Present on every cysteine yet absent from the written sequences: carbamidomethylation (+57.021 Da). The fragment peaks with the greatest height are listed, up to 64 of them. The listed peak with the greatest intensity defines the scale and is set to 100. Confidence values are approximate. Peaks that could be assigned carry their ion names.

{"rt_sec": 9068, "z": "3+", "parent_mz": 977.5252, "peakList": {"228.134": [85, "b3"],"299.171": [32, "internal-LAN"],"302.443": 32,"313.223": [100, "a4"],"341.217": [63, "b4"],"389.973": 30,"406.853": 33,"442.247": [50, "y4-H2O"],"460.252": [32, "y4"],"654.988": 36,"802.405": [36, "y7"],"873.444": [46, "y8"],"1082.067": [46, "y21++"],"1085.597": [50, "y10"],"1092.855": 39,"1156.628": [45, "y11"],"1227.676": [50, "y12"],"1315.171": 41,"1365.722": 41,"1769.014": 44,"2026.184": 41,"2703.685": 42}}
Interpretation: IGGILANELSVDEAALHAAVIAINDAVDR
How sure: 0.90
Close rivals: none
Modifications: none
Precursor error: +1.0 ppm
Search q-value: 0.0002
Organism: Sparus aurata

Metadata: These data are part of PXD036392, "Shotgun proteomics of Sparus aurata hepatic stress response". Organism of origin: Sparus aurata. Liver proteins extracted in urea/thiourea/CHAPS, cleaned up, SP3 digestion with Trypsin/LysC; 500 ng peptides on nanoLC (50 cm C18 EASY-Spray) coupled to Q Exactive, positive-mode DDA top-10 HCD, label-free. Enzymatic digestion was performed using trypsin. Mass spectrometer used: Q Exactive.